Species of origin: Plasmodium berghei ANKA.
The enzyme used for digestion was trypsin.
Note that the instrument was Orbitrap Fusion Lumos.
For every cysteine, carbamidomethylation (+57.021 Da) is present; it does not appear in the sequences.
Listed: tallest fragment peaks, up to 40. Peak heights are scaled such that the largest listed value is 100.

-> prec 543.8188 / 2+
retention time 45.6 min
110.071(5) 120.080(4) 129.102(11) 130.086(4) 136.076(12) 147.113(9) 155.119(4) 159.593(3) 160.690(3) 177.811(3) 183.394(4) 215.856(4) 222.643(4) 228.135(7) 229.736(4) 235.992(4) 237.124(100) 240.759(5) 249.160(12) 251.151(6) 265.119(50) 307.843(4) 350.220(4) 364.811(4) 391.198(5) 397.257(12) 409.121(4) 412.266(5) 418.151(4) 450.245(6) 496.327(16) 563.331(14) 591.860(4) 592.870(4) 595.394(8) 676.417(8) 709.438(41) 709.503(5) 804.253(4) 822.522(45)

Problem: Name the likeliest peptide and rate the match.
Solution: TYINVVHIK
Probability: 0.99

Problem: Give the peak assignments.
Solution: 237.124 (a2), 265.119 (b2), 822.522 (y7), 709.438 (y6), 496.327 (y4), 136.076 (imm Y), 397.257 (y3), 129.102 (y1-H2O), 147.113 (y1), 595.394 (y5), 228.135 (internal IN), 450.245 (internal NVVH), 251.151 (internal HI), 391.198 (internal YIN), 110.071 (imm H), 350.220 (internal VHI), 130.086 (y1-NH3)

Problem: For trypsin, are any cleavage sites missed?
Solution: No, none.

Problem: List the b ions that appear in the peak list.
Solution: b2.